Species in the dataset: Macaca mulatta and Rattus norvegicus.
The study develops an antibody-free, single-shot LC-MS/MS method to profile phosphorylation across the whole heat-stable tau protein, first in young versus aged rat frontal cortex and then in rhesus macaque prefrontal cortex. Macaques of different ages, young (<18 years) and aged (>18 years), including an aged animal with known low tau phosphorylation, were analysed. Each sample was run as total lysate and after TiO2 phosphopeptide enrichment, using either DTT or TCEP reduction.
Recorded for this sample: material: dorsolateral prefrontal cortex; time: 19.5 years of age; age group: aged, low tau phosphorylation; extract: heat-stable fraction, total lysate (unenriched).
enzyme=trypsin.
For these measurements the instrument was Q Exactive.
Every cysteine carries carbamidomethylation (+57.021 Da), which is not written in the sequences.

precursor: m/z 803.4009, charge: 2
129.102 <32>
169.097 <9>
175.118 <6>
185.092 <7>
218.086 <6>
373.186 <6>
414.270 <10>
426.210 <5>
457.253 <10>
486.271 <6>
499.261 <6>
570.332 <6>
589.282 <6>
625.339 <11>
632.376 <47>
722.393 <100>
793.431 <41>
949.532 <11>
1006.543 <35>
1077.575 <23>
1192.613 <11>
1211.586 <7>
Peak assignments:
175.118 y1 +R
457.253 y4 +PQG
625.339 y6 +PA
722.393 y7 +P
793.431 y8 +A
949.532 y10 +GV
1006.543 y11 +G
1077.575 y12 +A
1192.613 y13 +D
185.092 b2 +SP
169.097 int AP
Ranked matches:
1) SPTQDAGGVAPPAPQGR (firm, 99%)
PTMs: none
Calculated monoisotopic mass: 1604.7907 Da
Backbone bonds with an ion: 10 of 16
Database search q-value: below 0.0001
Precursor neutral mass: 1604.787 Da
Residues whose order the peaks leave open: S1-P2, T3-Q4, G8-V9, P12-A13, P14-G16